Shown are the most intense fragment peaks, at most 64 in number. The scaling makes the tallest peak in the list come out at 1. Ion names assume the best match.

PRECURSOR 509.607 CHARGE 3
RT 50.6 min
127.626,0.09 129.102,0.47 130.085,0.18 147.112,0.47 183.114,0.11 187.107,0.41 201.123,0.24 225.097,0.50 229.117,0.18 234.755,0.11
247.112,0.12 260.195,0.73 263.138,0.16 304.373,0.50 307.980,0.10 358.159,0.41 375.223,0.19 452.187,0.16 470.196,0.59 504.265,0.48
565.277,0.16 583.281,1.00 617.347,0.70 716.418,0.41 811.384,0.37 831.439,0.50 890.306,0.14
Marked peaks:
| m/z | ion |
|---|---|
| 147.112 | y1 +K |
| 260.195 | y2 +L |
| 375.223 | y3 +D |
| 504.265 | y4 +E |
| 617.347 | y5 +L |
| 716.418 | y6 +V |
| 831.439 | y7 +D |
| 225.097 | b2 +SH |
| 470.196 | b5 +STG |
| 583.281 | b6 +I |
| 811.384 | b8 +LD |
| 129.102 | y1-H2O |
| 130.085 | y1-NH3 |
| 452.187 | b5-H2O |
| 565.277 | b6-H2O |
| 201.123 | int LD-CO |
| 229.117 | int LD |
| 358.159 | int LED |
Suggested sequence: SHSTGILDVLEDLK (confident)
Molecular formula: C66H111N17O24; Theoretical neutral mass: 1525.7988 Da; Explained intensity: 82%; Cleavages seen: 10 of 13; Precursor neutral mass: 1525.799 Da; Residues the ladder does not order: S1-H2, S3-G5

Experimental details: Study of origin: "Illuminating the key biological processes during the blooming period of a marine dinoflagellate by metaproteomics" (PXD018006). Sampled organism(s): Prorocentrum donghaiense. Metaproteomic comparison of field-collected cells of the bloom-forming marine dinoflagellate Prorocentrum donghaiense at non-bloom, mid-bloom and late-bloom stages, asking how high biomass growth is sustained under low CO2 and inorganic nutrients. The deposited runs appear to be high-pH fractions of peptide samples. The digest was prepared with trypsin. Run on Q Exactive HF, fragmented with HCD.